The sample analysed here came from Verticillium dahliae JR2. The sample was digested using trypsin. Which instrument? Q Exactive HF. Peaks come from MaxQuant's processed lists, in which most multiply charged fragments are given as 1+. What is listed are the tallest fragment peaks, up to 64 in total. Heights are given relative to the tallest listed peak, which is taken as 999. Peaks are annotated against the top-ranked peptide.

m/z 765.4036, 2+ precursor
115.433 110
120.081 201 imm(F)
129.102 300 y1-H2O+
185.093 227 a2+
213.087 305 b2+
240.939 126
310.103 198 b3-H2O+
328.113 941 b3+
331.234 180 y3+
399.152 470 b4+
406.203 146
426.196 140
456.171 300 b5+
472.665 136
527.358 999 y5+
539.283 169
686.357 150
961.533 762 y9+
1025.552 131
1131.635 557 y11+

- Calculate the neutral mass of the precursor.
  Using (m/z − 1.00728) × 2, the mass is 1528.793 Da.

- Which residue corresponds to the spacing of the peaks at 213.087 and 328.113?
  Peak-to-peak difference 115.026; matches aspartate (D), residue mass 115.027.

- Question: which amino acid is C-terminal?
  Residue: lysine (K).

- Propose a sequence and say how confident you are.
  {"DPDAGLDAFTPVLAK": "90%"}

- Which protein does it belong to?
  Uncharacterized protein (BJF96_g1954, A0AA45AQC3), residues 73 to 87.

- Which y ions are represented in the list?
  y3, y5, y9 and y11.

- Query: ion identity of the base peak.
  The ion y5+ accounts for m/z 527.358: the last 5 residues (PVLAK), charge 1+.

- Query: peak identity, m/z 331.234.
  You are looking at y3+ at m/z 331.234, which corresponds to the last 3 residues (LAK), charge 1+.